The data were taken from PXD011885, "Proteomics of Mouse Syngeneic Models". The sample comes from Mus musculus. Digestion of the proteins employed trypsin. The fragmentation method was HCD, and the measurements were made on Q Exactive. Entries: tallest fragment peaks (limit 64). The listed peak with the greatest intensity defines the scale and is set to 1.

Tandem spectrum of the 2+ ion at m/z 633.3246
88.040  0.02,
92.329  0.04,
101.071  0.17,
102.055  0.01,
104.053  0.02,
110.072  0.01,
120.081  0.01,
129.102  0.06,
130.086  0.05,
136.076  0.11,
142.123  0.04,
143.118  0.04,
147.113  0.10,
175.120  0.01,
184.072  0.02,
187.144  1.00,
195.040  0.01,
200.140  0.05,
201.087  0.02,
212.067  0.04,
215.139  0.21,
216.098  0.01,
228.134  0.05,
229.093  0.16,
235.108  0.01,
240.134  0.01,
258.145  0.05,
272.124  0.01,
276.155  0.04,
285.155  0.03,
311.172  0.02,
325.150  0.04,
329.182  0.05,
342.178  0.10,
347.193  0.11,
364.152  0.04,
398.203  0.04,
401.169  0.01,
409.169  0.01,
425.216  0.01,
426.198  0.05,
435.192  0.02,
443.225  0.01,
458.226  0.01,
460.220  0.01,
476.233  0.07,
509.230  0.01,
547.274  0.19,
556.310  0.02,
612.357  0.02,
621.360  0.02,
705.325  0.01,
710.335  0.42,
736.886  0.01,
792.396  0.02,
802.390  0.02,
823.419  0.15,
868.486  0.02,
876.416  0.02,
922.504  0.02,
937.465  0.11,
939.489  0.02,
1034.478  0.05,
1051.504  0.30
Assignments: y1 (147.113) | y2 (276.155) | y3 (347.193) | y4 (476.233) | y5 (547.274) | y6 (710.335) | y7 (823.419) | y8 (937.465) | y9 (1051.504) | b2 (215.139) | b3 (329.182) | b4 (443.225) | b5 (556.310) | y1-H2O (129.102) | y1-NH3 (130.086) | y2-H2O (258.145) | y4-H2O (458.226) | y9-NH3 (1034.478) | b3-H2O (311.172) | b4-H2O (425.216) | b4-NH3 (426.198) | a2 (187.144) | LN-CO internal (200.140) | AE internal (201.087) | LN internal (228.134) | NN internal (229.093) | YA internal (235.108) | AEA internal (272.124) | LNN internal (342.178) | YAE internal (364.152) | AEAE internal (401.169) | E immonium (102.055) | Y immonium (136.076)
Proposed sequence: TLNNLYAEAEK, firm, 99%
PTMs: none
Elemental formula: C55H88N14O20
Theoretical neutral mass: 1264.6299 Da
Error: +3.7 ppm
Intensity explained: 82%
Backbone bonds with an ion: 9 of 10
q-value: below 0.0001
Protein: Golgin subfamily A member 7 (Golga7, Q91W53)
Position in protein: 49-59
Order not fixed by the main ion series: T1-L2